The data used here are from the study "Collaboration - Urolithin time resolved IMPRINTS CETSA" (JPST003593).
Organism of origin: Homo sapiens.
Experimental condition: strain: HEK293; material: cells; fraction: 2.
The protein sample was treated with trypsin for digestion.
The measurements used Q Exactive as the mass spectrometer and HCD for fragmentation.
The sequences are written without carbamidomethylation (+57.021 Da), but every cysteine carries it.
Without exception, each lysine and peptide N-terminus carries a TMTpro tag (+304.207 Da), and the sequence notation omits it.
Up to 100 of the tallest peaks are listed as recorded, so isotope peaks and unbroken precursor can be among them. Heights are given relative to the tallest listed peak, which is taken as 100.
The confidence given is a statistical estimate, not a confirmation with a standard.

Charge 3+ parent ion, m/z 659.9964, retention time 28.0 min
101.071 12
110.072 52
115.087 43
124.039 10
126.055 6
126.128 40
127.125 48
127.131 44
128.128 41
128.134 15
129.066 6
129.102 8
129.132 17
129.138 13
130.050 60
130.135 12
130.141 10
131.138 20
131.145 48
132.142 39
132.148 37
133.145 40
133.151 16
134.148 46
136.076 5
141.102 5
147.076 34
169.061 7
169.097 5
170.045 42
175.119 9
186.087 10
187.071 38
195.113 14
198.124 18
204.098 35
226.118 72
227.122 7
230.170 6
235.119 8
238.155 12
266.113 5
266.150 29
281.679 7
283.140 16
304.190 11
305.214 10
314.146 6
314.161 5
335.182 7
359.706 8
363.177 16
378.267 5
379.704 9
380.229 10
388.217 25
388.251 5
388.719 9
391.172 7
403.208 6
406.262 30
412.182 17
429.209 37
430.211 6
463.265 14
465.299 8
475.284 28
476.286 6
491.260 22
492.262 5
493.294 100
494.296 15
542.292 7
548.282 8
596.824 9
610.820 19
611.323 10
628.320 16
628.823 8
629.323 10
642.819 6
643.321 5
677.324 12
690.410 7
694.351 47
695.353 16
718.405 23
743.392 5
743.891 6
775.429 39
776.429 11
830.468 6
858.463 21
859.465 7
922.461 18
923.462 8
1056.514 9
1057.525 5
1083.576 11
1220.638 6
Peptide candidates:
  TSPQGM[+15.9949]PQHPPAPQGQ - confident, 99%
Chemical formula: C78[13C]7H133N23[15N]2O27S | Calculated monoisotopic mass: 1976.9699 Da | Precursor mass error: -1.3 ppm | Explained intensity: 78% | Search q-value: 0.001 | Measured neutral mass: 1976.967 Da | Peptide ends: one end was not made by the enzyme | Order not shown by the fragments: P3-Q4, P7-H9, P10-A12, P13-Q14
Ions assigned: immonium Q = 101.071, immonium H = 110.072, tag reporter = 126.128, tag reporter = 127.125, tag reporter = 127.131, tag reporter = 128.128, tag reporter = 128.134, y1-H2O+ = 129.066, tag reporter = 129.132, tag reporter = 129.138, tag reporter = 130.135, tag reporter = 130.141, tag reporter = 131.138, tag reporter = 131.145, tag reporter = 132.142, tag reporter = 132.148, tag reporter = 133.145, tag reporter = 133.151, tag reporter = 134.148, int. PA-CO = 141.102, y1+ = 147.076, int. PA = 169.097, y2-H2O+ = 186.087, y2-NH3+ = 187.071, int. PP = 195.113, int. PQ-CO = 198.124, y2+ = 204.098, int. PQ = 226.118, int. PQ isotope = 227.122, int. HP = 235.119, int. PPA = 266.150, int. PQG = 283.140, cleaved tag = 305.214, y3-H2O+ = 314.146, int. PQH = 363.177, a1+ = 378.267, int. HPPA = 403.208, b1+ = 406.262, y4-NH3+ = 412.182, y4+ = 429.209, y4+ isotope = 430.211, a2+ = 465.299, b2-H2O+ = 475.284, b2-H2O+ isotope = 476.286, int. PPAPQ = 491.260, int. PPAPQ isotope = 492.262, b2+ = 493.294, b2+ isotope = 494.296, int. PPAPQG = 548.282, int. PQHPPA = 628.320, int. PQHPPA isotope = 629.323, b9++ = 642.819, b9++ isotope = 643.321, y7-NH3+ = 677.324, a4+ = 690.410, y7+ = 694.351, y7+ isotope = 695.353, b4+ = 718.405, b5+ = 775.429, b5+ isotope = 776.429, b6-CH4SO+ = 858.463, b6-CH4SO+ isotope = 859.465, b6+ = 922.461, b6+ isotope = 923.462, y10+ = 1056.514, y10+ isotope = 1057.525, b8-CH4SO+ = 1083.576, b9-CH4SO+ = 1220.638